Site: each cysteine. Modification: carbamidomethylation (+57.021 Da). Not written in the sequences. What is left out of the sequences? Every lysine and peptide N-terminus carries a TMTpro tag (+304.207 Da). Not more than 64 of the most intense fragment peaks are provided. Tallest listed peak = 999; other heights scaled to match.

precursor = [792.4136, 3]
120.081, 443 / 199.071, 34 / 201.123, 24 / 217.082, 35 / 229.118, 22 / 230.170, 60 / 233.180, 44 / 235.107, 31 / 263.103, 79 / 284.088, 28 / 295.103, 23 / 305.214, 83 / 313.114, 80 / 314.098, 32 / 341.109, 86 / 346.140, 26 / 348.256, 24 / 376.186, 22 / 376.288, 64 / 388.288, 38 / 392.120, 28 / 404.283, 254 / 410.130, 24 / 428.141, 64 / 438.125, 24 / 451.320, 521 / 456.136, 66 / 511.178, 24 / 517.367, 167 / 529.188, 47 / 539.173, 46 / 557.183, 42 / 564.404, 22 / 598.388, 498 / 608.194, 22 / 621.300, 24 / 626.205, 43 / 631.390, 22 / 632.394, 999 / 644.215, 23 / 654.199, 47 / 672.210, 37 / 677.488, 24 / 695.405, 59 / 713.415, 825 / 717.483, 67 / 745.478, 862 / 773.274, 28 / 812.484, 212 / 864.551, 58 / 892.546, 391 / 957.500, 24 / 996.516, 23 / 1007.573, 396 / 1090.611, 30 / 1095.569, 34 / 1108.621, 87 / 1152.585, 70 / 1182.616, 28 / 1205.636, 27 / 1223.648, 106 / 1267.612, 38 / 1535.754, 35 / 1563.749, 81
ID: VIDIFDTDGN(-nh3)GEVDFK (moderate)
Observed mass: 2374.219 Da
Peak labels: 120.081 [imm(F)], 199.071 [internal DT-H2O], 201.123 [internal ID-CO], 217.082 [internal DT], 229.118 [internal ID], 235.107 [internal FD-CO], 263.103 [internal FD], 284.088 [internal N(-nh3)GE], 305.214 [tag ion], 341.109 [internal GN(-nh3)GE], 376.186 [internal DIF], 376.288 [a_1], 404.283 [b_1], 451.320 [y_1], 517.367 [b_2], 598.388 [y_2], 632.394 [b_3], 695.405 [y_3-H2O], 713.415 [y_3], 717.483 [a_4], 745.478 [b_4], 812.484 [y_4], 864.551 [a_5], 892.546 [b_5], 1007.573 [b_6], 1090.611 [b_7-H2O], 1095.569 [y_7], 1108.621 [b_7], 1152.585 [y_8], 1205.636 [b_8-H2O], 1223.648 [b_8], 1267.612 [y_9], 1535.754 [a_12], 1563.749 [b_12]

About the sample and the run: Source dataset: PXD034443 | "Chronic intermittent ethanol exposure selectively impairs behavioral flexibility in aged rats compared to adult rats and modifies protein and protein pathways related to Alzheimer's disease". Sample: Rattus norvegicus. Sample conditions: material: hippocampus; time: aged (70 weeks old at start); tmt mix: ethanol gavage and water gavage rats; fraction: 23. Protease used: trypsin. Measured on Q Exactive HF.